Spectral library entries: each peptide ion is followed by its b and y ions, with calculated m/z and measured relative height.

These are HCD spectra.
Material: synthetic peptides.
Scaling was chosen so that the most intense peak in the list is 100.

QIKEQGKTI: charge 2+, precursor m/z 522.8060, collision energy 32
132.10 | 20 y1
233.15 | 100 y2
242.15 | 15 b2
402.23 | 13 y7^2+
418.27 | 13 y4
457.26 | 44 b8^2+
675.37 | 22 y6
684.37 | 12 b6
803.46 | 67 y7
812.46 | 18 b7
916.55 | 9 y8

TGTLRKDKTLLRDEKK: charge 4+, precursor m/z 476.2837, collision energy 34
147.11 | 40 y1
159.08 | 24 b2
258.15 | 5 b7^3+
260.12 | 3 b3
275.21 | 19 y2
372.22 | 2 b10^3+
386.72 | 7 b7^2+
394.73 | 1 y6^2+
404.25 | 11 y3
415.91 | 1 y10^3+
450.77 | 12 b8^2+
451.28 | 17 y7^2+
461.95 | 2 b12^3+
500.29 | 7 b13^3+
501.29 | 3 b9^2+
501.80 | 13 y8^2+
510.64 | 4 y12^3+
519.28 | 1 y4
543.31 | 8 b14^3+
548.34 | 16 y13^3+
557.83 | 4 b10^2+
565.85 | 14 y9^2+
582.02 | 51 y14^3+
586.01 | 23 b15^3+
601.03 | 100 y15^3+
614.37 | 12 b11^2+
623.36 | 4 y10^2+
657.40 | 2 b6
675.38 | 2 y5
687.41 | 2 y11^2+
749.94 | 6 b13^2+
772.43 | 7 b7
788.46 | 3 y6
901.55 | 2 y7
1002.59 | 3 y8

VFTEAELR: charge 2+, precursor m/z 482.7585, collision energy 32
175.12 | 24 y1
247.14 | 14 b2
288.20 | 23 y2
348.19 | 2 b3
417.25 | 5 y3
433.22 | 1 y7^2+
488.28 | 28 y4
617.33 | 25 y5
718.37 | 100 y6
865.44 | 23 y7

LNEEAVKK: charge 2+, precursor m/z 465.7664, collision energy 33
147.11 | 100 y1
228.13 | 44 b2
275.21 | 69 y2
409.22 | 29 y7^2+
445.31 | 33 y4
574.36 | 32 y5
703.40 | 84 y6
817.44 | 100 y7

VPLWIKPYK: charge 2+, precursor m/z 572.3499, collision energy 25
147.11 | 3 y1
197.13 | 12 b2
310.21 | 6 b3
407.23 | 7 y3
417.75 | 2 y6^2+
474.29 | 11 y7^2+
496.29 | 5 b4
522.82 | 100 y8^2+
535.32 | 6 y4
609.38 | 3 b5
648.41 | 11 y5
737.47 | 2 b6
834.49 | 20 y6
947.57 | 18 y7
997.59 | 3 b8
1044.62 | 5 y8

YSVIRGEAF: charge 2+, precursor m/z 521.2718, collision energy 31
166.09 | 38 y1
237.12 | 10 y2
251.10 | 22 b2
350.17 | 2 b3
579.29 | 16 y5
619.36 | 5 b5
676.38 | 1 b6
692.37 | 55 y6
791.44 | 87 y7
805.42 | 31 b7
876.46 | 26 b8
878.47 | 100 y8

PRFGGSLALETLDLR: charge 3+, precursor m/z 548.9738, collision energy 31
175.12 | 13 y1
254.16 | 3 b2
258.66 | 3 y4^2+
288.20 | 79 y2
301.66 | 4 b6^2+
309.18 | 2 y5^2+
358.20 | 22 b7^2+
393.72 | 28 b8^2+
403.23 | 30 y3
430.25 | 3 y7^2+
450.26 | 6 b9^2+
458.25 | 2 b4
514.78 | 6 b10^2+
515.27 | 7 b5
516.31 | 27 y4
522.31 | 3 y9^2+
565.30 | 3 b11^2+
602.30 | 31 b6
617.36 | 88 y5
715.39 | 47 b7
746.40 | 77 y6
774.43 | 2 y14^2+
786.43 | 100 b8
859.49 | 31 y7
899.51 | 18 b9
930.53 | 9 y8
1028.55 | 5 b10

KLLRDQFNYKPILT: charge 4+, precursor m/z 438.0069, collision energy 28
120.07 | 100 y1
233.15 | 5 y2
242.19 | 3 b2
313.70 | 2 b5^2+
355.27 | 1 b3
377.73 | 4 b6^2+
436.25 | 2 b10^3+
451.27 | 7 b7^2+
468.60 | 16 b11^3+
506.29 | 50 b12^3+
508.29 | 14 b8^2+
511.37 | 1 b4
540.98 | 8 y13^3+
543.99 | 9 b13^3+
589.82 | 21 b9^2+
626.40 | 4 b5
653.87 | 26 b10^2+
702.39 | 13 b11^2+
754.46 | 3 b6
758.94 | 8 b12^2+
901.53 | 2 b7
1015.57 | 4 b8
1178.63 | 8 b9

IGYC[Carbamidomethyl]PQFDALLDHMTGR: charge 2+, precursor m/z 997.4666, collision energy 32
171.11 | 8 b2
175.12 | 10 y1
232.14 | 13 y2
333.19 | 20 y3
334.18 | 36 b3
464.23 | 20 y4
494.21 | 19 b4
601.29 | 100 y5
702.34 | 4 y12^2+
716.31 | 28 y6
750.87 | 52 y13^2+
829.40 | 27 y7
830.88 | 19 y14^2+
831.38 | 32 b14^2+
940.92 | 6 y16^2+
942.48 | 19 y8
981.41 | 3 b8
1013.52 | 41 y9
1052.45 | 4 b9
1128.55 | 39 y10
1275.61 | 38 y11
1403.67 | 11 y12
1500.73 | 100 y13
1530.70 | 3 b13
1661.75 | 6 b14

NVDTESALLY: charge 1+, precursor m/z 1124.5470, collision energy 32
214.12 | 58 b2
295.17 | 9 y2
329.15 | 43 b3
430.19 | 51 b4
559.24 | 37 b5
646.27 | 32 b6
717.30 | 100 b7
830.39 | 68 b8
943.47 | 14 b9

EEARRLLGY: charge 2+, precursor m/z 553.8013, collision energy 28
182.08 | 18 y1
239.10 | 26 y2
259.09 | 3 b2
321.67 | 5 b5^2+
352.19 | 4 y3
378.21 | 3 b6^2+
424.76 | 100 y7^2+
434.75 | 4 b7^2+
463.26 | 12 b8^2+
486.23 | 2 b4
489.28 | 36 y8^2+
621.37 | 4 y5